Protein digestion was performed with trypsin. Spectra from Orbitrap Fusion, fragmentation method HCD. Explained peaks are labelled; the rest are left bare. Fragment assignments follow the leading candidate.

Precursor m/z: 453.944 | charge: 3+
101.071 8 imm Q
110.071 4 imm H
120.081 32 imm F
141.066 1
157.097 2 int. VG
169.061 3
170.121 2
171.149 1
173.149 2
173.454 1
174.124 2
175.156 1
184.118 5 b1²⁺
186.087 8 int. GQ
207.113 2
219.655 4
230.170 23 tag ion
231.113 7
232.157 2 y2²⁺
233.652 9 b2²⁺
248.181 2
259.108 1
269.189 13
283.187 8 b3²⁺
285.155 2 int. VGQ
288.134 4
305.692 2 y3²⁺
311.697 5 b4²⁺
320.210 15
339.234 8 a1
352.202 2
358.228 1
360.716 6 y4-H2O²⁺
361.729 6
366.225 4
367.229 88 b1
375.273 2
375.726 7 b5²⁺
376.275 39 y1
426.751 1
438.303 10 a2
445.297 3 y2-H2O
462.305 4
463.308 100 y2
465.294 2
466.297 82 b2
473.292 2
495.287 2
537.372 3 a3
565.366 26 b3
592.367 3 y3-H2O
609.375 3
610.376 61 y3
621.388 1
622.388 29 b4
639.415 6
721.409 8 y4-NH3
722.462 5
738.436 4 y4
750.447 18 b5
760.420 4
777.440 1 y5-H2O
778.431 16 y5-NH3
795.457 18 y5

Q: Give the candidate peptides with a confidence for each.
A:
  [TMT6plex]-HVVGQFSK[TMT6plex] (prob. 99%)

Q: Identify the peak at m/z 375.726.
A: Peak at m/z 375.726, assigned b5²⁺: the first 5 residues (HVVGQ), charge 2+.

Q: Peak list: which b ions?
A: b1, b2, b3, b4 and b5.

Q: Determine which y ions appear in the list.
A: y1, y2, y3, y4 and y5.